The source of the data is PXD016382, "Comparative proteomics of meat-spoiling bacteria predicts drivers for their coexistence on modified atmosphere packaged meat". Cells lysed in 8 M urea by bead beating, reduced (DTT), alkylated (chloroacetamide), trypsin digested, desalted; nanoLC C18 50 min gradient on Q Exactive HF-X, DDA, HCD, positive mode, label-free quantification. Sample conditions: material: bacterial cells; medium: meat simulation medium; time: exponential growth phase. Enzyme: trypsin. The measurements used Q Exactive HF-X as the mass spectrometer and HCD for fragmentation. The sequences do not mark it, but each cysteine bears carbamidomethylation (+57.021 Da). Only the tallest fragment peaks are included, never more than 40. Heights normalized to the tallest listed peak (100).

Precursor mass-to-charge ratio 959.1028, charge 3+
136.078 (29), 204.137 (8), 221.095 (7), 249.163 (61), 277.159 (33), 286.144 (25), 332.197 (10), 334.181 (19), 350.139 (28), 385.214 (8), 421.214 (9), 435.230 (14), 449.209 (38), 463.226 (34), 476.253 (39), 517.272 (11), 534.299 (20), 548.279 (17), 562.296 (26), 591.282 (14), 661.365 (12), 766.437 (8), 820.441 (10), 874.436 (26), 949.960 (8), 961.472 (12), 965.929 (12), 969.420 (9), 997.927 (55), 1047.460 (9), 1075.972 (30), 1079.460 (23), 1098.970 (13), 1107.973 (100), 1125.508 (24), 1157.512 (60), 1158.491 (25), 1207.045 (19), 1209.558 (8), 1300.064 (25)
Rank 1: IYGEVVGYGSTCDAGHM[Oxidation]TSPSVDGSGAGK (firm)
Mods: oxidation on M17; Monoisotopic mass: 2874.2436 Da; Mass error: +14.9 ppm; Backbone bonds with an ion: 15 of 28; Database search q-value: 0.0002; Protein match: 3-oxoacyl-[acyl-carrier-protein] synthase 2 (fabF, A0A2R7ZZI3); Taxon: Carnobacterium divergens; Neutral mass: 2874.287 Da
Assignments: 136.078: Y immonium, 204.137: y2, 221.095: YG internal, 249.163: a2, 277.159: b2, 286.144: GEV internal, 332.197: y4, 334.181: b3, 350.139: YGE internal, 385.214: GEVV internal, 435.230: a4, 449.209: YGEV internal, 463.226: b4, 476.253: y6, 534.299: a5, 562.296: b5, 591.282: y7, 661.365: b6, 874.436: y10, 961.472: y11, 965.929: y21-CH4SO^2, 969.420: y20^2, 997.927: y21^2, 1047.460: y22-CH4SO^2, 1075.972: y23-CH4SO^2, 1079.460: y22^2, 1098.970: y23-H2O^2, 1107.973: y23^2, 1125.508: y24-CH4SO^2, 1157.512: y24^2, 1207.045: y25^2, 1209.558: y13, 1300.064: y27^2